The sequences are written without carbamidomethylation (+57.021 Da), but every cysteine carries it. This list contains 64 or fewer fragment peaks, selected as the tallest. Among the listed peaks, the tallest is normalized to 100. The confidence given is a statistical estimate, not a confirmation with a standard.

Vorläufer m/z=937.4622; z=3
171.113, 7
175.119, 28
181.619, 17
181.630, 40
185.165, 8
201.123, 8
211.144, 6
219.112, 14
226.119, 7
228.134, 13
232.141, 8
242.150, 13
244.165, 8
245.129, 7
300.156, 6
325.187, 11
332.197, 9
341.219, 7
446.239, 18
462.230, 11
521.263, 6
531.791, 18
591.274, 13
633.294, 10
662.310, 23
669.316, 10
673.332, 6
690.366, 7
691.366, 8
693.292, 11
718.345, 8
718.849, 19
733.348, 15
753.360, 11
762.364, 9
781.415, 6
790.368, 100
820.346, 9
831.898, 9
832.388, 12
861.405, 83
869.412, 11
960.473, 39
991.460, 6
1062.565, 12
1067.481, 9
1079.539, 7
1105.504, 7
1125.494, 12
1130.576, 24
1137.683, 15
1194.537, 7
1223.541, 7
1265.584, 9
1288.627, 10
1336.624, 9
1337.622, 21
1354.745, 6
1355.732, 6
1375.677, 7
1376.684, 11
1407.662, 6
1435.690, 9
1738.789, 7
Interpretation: AFLNPFPDYEAAVSSAGLVAGAAEETGR (99%)
PTMs: none
Molecular formula: C125H188N32O42
Theoretical neutral mass: 2809.3559 Da
Order not fixed by the main ion series: A1-F2, P5-F6, P7-E10, S14-A16, G17-L18, E25-T26
Assigned peaks: internal AV at 171.113 | y_1+ at 175.119 | b_2+ at 219.112 | internal LN at 228.134 | y_2+ at 232.141 | internal AAV at 242.150 | internal PF at 245.129 | internal LNP at 325.187 | b_3+ at 332.197 | internal AGLV at 341.219 | b_4+ at 446.239 | y_4+ at 462.230 | y_5+ at 591.274 | y_6+ at 662.310 | b_6-NH3+ at 673.332 | b_6+ at 690.366 | y_7+ at 733.348 | y_8+ at 790.368 | y_9+ at 861.405 | y_10+ at 960.473 | y_12+ at 1130.576 | b_10+ at 1194.537 | b_11+ at 1265.584 | b_12+ at 1336.624 | y_15+ at 1375.677 | y_15+ iso1 at 1376.684 | b_13+ at 1435.690

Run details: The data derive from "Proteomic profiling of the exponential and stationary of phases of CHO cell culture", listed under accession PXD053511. Species of origin: Cricetulus griseus. Conditions of this sample: strain: CHO-K1GS (non-antibody producing); material: cell pellet; medium: CD FortiCHO with 4 mM L-glutamine; treatment: cycloheximide before harvest; dose: 100 µg/ml for 5 min; time: 96 h (exponential phase). Cleaved with trypsin. Recorded with HCD fragmentation (instrument: Orbitrap Eclipse).